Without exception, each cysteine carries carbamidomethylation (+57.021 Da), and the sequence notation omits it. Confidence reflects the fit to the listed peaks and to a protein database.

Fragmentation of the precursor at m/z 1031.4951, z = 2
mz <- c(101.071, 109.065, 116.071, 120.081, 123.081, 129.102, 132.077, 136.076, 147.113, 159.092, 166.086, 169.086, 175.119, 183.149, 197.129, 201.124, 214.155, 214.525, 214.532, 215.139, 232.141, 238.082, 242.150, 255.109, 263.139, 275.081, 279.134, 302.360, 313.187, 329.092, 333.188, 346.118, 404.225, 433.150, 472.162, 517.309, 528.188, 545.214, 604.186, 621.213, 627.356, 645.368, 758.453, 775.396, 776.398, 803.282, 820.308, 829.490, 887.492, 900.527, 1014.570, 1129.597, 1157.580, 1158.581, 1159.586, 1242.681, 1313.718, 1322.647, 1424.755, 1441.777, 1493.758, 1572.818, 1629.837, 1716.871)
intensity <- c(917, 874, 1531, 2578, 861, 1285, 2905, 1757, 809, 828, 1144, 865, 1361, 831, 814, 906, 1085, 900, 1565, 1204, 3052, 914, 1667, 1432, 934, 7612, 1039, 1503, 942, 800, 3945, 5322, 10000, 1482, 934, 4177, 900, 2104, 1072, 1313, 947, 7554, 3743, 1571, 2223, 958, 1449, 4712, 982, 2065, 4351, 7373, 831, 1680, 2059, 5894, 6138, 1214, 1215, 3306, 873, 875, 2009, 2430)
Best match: NCASGMQALDNAAIQIATGR
Chance of being right: 99%
Modified residues: only the fixed ones | Precursor error: +1.2 ppm | Cleavages seen: 18 of 19 | Residues the ladder does not order: N1-C2
Explained peaks:
- Imm-Q, 101.07
- y1, 175.12
- internal-IQ-CO, 214.16
- y2, 232.14
- internal-IQ, 242.15
- b2, 275.08
- internal-QAL, 313.19
- b3-NH3, 329.09
- y3, 333.19
- b3, 346.12
- y4, 404.23
- b4, 433.15
- b5-H2O, 472.16
- y5, 517.31
- b6-NH3, 604.19
- b6, 621.21
- y6-H2O, 627.36
- y6, 645.37
- y7, 758.45
- b8-NH3, 803.28
- b8, 820.31
- y8, 829.49
- y9, 900.53
- y10, 1014.57
- y11, 1129.60
- y12, 1242.68
- y13, 1313.72
- y14-NH3, 1424.76
- y14, 1441.78
- y15, 1572.82
- y16, 1629.84
- y17, 1716.87

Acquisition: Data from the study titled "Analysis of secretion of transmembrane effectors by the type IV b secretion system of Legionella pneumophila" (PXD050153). The material is from Legionella pneumophila. Digestion: trypsin. MS instrument: Q Exactive | fragmentation: HCD.